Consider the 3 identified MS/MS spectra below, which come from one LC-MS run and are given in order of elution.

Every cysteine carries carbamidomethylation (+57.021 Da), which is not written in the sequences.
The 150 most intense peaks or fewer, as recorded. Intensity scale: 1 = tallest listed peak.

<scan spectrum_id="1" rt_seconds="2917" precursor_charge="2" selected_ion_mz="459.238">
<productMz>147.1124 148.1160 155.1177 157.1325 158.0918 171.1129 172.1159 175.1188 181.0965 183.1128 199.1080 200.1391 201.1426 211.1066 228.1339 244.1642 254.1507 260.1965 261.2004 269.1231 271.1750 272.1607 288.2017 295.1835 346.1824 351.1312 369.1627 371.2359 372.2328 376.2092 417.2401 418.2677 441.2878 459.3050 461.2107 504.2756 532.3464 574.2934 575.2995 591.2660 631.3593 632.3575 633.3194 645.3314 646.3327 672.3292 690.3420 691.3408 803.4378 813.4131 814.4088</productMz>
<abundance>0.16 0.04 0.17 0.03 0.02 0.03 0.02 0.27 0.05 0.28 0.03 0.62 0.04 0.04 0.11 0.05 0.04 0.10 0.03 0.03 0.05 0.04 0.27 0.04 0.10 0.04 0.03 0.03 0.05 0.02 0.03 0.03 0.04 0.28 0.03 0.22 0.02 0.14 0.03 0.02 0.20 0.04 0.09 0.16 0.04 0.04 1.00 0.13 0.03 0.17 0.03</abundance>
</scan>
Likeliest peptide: NLGESEIR
Conf.: firm, 99%
Ions assigned: 690.3420 is y6, 200.1391 is a2, 175.1188 is y1, 288.2017 is y2, 504.2756 is y4, 691.3408 is y6 13C, 228.1339 is b2, 633.3194 is y5, 271.1750 is y2-NH3, 672.3292 is y6-H2O, 201.1426 is a2 13C, 211.1066 is b2-NH3, 417.2401 is y3, 171.1129 is internal LG, 158.0918 is y1-NH3

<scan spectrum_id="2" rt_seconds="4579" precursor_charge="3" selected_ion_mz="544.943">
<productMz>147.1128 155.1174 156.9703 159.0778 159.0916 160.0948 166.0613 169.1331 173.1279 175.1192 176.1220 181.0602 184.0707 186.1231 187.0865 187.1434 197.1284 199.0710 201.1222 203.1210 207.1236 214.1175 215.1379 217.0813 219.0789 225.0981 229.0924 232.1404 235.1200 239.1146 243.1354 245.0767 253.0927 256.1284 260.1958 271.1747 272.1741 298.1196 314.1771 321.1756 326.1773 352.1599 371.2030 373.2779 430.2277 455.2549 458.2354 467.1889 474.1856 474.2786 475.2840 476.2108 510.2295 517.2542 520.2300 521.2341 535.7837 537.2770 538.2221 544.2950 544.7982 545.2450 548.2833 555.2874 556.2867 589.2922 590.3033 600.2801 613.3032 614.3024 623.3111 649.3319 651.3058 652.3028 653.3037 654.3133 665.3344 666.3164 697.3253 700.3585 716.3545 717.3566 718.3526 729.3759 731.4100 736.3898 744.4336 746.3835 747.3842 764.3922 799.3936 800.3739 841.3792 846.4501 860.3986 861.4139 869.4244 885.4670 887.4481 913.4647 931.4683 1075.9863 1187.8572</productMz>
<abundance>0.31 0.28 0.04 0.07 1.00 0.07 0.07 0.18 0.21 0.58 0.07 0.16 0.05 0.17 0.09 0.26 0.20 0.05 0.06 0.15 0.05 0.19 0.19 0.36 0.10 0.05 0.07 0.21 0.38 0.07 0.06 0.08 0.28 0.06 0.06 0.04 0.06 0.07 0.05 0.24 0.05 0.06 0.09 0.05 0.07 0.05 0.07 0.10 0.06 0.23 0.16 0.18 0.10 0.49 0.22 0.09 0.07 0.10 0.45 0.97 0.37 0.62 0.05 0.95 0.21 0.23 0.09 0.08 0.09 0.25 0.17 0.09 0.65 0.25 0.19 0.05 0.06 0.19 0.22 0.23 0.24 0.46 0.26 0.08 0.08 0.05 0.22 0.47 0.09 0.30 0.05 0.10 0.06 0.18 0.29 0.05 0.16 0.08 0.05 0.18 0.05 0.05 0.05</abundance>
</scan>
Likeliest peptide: HDVDALLWQPHSSK
Conf.: firm, 99%
Ions assigned: 159.0916 is immonium W, 555.2874 is y5, 651.3058 is b6, 746.3835 is b7-H2O, 538.2221 is b5, 147.1128 is y1, 764.3922 is b7, 253.0927 is b2, 321.1756 is y3, 556.2867 is y5 13C, 666.3164 is y6-NH3, 623.3111 is a6, 869.4244 is y7, 510.2295 is a5, 467.1889 is b4, 537.2770 is y5-H2O, 747.3842 is b7-H2O 13C, 160.0948 is immonium W 13C, 458.2354 is y4, 665.3344 is y6-H2O, 352.1599 is b3, 225.0981 is a2

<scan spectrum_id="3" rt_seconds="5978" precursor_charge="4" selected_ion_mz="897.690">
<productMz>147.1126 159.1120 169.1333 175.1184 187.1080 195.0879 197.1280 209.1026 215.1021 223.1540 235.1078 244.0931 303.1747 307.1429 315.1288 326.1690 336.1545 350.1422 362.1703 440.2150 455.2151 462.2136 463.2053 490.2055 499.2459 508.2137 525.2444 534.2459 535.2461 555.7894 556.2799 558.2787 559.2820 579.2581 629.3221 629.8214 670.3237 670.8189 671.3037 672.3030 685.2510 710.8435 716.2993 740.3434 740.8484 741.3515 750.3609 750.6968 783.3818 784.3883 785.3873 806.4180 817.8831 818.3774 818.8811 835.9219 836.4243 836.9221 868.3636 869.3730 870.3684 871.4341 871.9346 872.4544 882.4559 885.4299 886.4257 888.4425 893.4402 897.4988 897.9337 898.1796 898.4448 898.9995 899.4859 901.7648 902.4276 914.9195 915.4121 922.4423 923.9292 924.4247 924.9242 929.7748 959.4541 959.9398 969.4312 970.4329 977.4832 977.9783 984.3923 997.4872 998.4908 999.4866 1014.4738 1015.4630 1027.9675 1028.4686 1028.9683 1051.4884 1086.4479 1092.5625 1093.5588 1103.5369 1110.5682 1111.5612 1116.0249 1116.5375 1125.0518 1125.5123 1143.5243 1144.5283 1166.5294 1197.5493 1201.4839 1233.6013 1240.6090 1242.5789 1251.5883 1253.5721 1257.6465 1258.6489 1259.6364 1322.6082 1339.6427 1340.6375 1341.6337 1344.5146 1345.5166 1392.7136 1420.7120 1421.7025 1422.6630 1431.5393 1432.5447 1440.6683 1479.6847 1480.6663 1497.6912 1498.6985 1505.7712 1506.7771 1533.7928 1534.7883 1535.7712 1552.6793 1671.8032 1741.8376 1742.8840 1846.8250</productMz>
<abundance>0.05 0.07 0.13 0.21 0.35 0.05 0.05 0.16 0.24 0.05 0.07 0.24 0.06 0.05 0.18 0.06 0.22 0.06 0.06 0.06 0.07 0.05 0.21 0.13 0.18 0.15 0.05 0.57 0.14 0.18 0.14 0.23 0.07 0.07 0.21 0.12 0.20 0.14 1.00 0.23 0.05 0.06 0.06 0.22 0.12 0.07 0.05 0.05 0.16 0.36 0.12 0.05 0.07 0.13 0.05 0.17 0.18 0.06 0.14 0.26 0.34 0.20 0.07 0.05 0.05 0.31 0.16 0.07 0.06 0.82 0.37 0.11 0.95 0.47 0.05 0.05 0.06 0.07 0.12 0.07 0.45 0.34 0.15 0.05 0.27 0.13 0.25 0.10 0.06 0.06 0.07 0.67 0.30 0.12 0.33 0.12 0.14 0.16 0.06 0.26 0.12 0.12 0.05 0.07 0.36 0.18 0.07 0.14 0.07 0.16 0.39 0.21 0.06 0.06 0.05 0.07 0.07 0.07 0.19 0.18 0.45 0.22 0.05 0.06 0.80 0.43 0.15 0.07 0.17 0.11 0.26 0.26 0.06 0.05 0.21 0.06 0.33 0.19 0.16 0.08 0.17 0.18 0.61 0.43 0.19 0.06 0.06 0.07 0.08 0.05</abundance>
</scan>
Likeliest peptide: RLQCPQVDLFYLHAPDHGTPVEETLHACQR
Conf.: firm, 99%
Ions assigned: 671.3037 is y5, 1339.6427 is y11, 997.4872 is b8, 1533.7928 is b12, 534.2459 is y4, 1257.6465 is b10, 923.9292 is y16²⁺, 1534.7883 is b12 13C, 1340.6375 is y11 13C, 1143.5243 is y9, 1110.5682 is b9, 784.3883 is y6, 187.1080 is internal VD-CO, 924.4247 is y16²⁺ 13C, 1479.6847 is y13-H2O, 1014.4738 is y8, 885.4299 is y7, 998.4908 is b8 13C, 959.4541 is y17²⁺, 1420.7120 is b11, 215.1021 is internal VD, 558.2787 is b4, 672.3030 is y5 13C, 336.1545 is y5²⁺, 740.3434 is y13-H2O²⁺, 1258.6489 is b10 13C, 1144.5283 is y9 13C, 629.3221 is b10²⁺, 463.2053 is y3, 175.1184 is y1, 871.4341 is b14²⁺, 670.3237 is y11²⁺, 1480.6663 is y13-NH3, 555.7894 is b9²⁺, 836.4243 is b13²⁺ 13C, 499.2459 is b8²⁺, 835.9219 is b13²⁺, 1028.4686 is y18²⁺ 13C, 783.3818 is b6, 209.1026 is internal HA, 1497.6912 is y13, 886.4257 is y7 13C, 1125.5123 is y9-H2O, 924.9242 is y16²⁺ 13C2, 508.2137 is internal PDHGT, 1341.6337 is y11 13C2, 535.2461 is y4 13C, 1116.5375 is b19-NH3²⁺, 1027.9675 is y18²⁺, 818.3774 is y14²⁺ 13C, 169.1333 is internal PV-CO, 999.4866 is b8 13C2, 785.3873 is y6 13C, 915.4121 is y16-NH3²⁺, 740.8484 is y13-H2O²⁺ 13C, 1092.5625 is b9-H2O, 629.8214 is b10²⁺ 13C, 1498.6985 is y13 13C, 741.3515 is y13-H2O²⁺ 13C2, 1125.0518 is b19²⁺, 559.2820 is b4 13C, 914.9195 is y16-H2O²⁺, 1242.5789 is y10, 1116.0249 is b19-H2O²⁺, 871.9346 is b14²⁺ 13C, 817.8831 is y14²⁺, 1240.6090 is b10-NH3, 455.2151 is internal PVEE, 836.9221 is b13²⁺ 13C2, 1422.6630 is y12-H2O, 893.4402 is precursor-NH3⁴⁺, 350.1422 is internal PDH, 303.1747 is y2, 710.8435 is b11²⁺, 1440.6683 is y12, 1322.6082 is y11-NH3, 977.4832 is b16²⁺, 1028.9683 is y18²⁺ 13C2, 977.9783 is b16²⁺ 13C, 440.2150 is internal PQVD, 326.1690 is internal PVE, 882.4559 is b7, 1846.8250 is y16, 1093.5588 is b9-H2O 13C, 750.6968 is b19³⁺ 13C, 750.3609 is b19³⁺, 901.7648 is b23³⁺, 818.8811 is y14²⁺ 13C2, 195.0879 is internal HG, 197.1280 is internal PV

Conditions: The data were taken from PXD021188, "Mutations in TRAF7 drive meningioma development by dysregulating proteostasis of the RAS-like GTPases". Biological source: Homo sapiens. The study asks how loss of the E3 ubiquitin ligase TRAF7, mutated in meningioma, rewires the proteome of primary meningeal cells. These shotgun proteome runs likely compare TRAF7 knockdown (shTRAF7) with GFP control knockdown (shGFP), in triplicate. Recorded for this sample: material: primary meningeal cells; extract: tryptic digest, total proteome. Enzyme used for proteolysis: trypsin. Acquired on Q Exactive HF.